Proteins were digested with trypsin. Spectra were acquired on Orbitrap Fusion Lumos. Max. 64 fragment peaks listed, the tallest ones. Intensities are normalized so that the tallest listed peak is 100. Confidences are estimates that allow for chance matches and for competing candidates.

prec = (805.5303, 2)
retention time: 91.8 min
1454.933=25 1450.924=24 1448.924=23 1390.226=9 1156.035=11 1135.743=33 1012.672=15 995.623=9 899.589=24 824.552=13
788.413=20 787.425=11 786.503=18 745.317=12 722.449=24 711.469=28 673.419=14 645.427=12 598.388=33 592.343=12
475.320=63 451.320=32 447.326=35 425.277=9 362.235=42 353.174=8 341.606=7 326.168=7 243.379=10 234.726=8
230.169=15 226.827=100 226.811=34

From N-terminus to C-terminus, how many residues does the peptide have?
9 residues long.

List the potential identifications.
1. [TMTpro]-GIPTLLLFK[TMTpro], 99%

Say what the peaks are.
362.24 = b1; 425.28 = int(IPTL); 447.33 = a2; 451.32 = y1; 475.32 = b2; 598.39 = y2; 645.43 = a4; 673.42 = b4; 711.47 = y3; 786.50 = b5; 824.55 = y4; 899.59 = b6; 1012.67 = b7; 1135.74 = y7